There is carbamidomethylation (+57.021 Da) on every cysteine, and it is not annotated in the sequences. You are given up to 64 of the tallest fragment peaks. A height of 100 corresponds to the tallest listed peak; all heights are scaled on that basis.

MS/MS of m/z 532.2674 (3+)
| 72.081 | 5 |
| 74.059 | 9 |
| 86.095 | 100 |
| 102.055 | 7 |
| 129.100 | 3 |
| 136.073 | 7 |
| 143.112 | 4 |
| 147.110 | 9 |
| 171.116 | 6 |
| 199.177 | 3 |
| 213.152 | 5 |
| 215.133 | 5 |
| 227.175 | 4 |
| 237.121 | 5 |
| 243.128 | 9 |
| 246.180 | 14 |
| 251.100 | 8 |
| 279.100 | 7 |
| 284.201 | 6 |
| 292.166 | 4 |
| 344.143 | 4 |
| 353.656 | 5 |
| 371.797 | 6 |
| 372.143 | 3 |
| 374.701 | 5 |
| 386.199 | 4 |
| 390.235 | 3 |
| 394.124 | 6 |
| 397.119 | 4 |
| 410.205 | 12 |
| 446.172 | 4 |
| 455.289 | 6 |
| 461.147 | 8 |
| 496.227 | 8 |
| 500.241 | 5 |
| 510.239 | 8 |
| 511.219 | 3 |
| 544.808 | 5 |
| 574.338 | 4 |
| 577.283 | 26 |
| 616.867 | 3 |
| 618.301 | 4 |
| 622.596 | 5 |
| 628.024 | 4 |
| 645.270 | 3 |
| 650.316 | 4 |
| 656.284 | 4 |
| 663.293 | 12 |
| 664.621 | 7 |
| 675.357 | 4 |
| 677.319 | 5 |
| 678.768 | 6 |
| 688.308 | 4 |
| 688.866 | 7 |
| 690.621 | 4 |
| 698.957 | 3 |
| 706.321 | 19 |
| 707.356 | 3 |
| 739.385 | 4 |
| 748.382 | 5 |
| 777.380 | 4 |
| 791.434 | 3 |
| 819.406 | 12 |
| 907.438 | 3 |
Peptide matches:
  YDDIVGILETDDVK, very strong
Formula: C70H111N15O27; Precursor mass error: +1.9 ppm; Cleavages seen: 8 of 13; Neutral mass: 1593.780 Da
Annotated peaks: 72.081 (immonium V) | 74.059 (y1 2+) | 86.095 (immonium L/I) | 102.055 (immonium E) | 129.100 (y1-H2O) | 136.073 (immonium Y) | 147.110 (y1) | 199.177 (internal IL-CO) | 227.175 (internal IL) | 246.180 (y2) | 251.100 (a2) | 279.100 (b2) | 344.143 (internal DDI) | 394.124 (b3) | 410.205 (y7 2+) | 461.147 (internal ETDD) | 577.283 (y5) | 663.293 (b6) | 688.308 (y6-H2O) | 706.321 (y6) | 707.356 (y13-H2O 2+) | 819.406 (y7)

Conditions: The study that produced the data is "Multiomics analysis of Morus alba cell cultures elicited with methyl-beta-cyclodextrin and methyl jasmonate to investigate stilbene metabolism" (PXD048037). The sample was taken from Morus alba. Recorded for this sample: material: suspension culture cells; extract: total protein, phenol extraction, tryptic digest; time: 48 h. enzyme=trypsin. Spectra were recorded on 6550 iFunnel Q-TOF LC/MS using CID fragmentation.